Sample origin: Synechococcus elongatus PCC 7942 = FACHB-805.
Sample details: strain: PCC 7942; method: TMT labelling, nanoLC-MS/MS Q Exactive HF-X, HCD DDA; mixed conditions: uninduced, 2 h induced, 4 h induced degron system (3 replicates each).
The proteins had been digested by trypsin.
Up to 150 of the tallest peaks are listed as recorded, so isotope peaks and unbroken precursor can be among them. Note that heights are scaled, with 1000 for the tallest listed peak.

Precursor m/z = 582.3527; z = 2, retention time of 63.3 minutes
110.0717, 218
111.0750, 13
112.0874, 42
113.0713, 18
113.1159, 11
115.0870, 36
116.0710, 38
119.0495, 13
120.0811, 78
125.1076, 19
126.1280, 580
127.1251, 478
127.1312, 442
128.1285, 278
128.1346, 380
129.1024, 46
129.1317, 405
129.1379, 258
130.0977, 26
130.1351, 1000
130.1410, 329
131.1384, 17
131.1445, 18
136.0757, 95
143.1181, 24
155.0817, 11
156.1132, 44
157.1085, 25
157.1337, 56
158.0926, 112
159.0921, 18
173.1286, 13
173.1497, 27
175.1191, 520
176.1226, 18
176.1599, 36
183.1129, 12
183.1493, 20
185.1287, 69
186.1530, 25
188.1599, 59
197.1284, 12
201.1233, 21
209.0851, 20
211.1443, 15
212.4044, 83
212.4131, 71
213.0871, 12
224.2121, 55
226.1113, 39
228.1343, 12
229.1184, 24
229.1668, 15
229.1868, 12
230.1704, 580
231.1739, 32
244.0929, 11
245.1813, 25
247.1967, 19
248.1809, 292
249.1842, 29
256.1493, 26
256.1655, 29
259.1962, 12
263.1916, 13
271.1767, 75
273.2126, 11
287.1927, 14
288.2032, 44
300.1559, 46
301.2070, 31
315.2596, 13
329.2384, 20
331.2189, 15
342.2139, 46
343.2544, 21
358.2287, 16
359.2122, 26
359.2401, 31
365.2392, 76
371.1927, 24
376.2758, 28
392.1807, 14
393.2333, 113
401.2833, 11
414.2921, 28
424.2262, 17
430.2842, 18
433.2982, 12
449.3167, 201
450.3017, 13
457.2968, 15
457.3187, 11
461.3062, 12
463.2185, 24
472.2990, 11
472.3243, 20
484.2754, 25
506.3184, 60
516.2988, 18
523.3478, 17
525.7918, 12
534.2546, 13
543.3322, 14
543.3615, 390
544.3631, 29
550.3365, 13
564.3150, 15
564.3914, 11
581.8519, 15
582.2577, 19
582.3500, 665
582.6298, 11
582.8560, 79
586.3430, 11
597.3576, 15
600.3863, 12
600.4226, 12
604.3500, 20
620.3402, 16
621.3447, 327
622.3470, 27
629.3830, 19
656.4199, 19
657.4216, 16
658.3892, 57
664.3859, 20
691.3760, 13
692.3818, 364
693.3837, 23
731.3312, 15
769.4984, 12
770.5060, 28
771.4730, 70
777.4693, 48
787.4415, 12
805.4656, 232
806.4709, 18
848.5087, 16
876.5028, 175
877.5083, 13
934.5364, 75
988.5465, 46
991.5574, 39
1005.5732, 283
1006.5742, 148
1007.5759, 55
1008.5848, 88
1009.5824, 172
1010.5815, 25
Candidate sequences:
#1 [TMT6plex]-YLDALAIR	near certain, 99%
PTMs: a TMT 6/10/11-plex tag on the N-terminus; Elemental formula: C51[13C]4H91N12[15N]O14; Precursor mass error: -0.4 ppm; Intensity explained: 72%; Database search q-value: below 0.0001; Protein: Ornithine carbamoyltransferase (argF, Q935Y4); Location: 94-101; Organism: Synechococcus elongatus
Annotated peaks: R-NH3 immonium (112.09) | tag reporter (126.13) | tag reporter (127.13) | tag reporter (127.13) | tag reporter (128.13) | tag reporter (128.13) | tag reporter (129.13) | tag reporter (129.14) | tag reporter (130.14) | tag reporter (130.14) | tag reporter (131.14) | tag reporter (131.14) | Y immonium (136.08) | y1-H2O (157.11) | int AL-CO (157.13) | y1-NH3 (158.09) | y1 (175.12) | y1 M+1 (176.12) | int AL (185.13) | int LD-CO (201.12) | int LD (229.12) | intact tag (230.17) | intact tag M+1 (231.17) | int ALA (256.17) | y2-NH3 (271.18) | y2 (288.20) | int LDA (300.16) | y3-NH3 (342.21) | y3 (359.24) | a1 (365.24) | int DALA (371.19) | b1 (393.23) | y4 (472.32) | b2 (506.32) | y5 (543.36) | y5 M+1 (544.36) | parent++ (582.35) | parent++ M+1 (582.86) | b3 (621.34) | b3 M+1 (622.35) | y6 (658.39) | a4 (664.39) | b4 (692.38) | b4 M+1 (693.38) | y7 (771.47) | a5 (777.47) | b5 (805.47) | b5 M+1 (806.47) | a6 (848.51) | b6 (876.50) | b6 M+1 (877.51)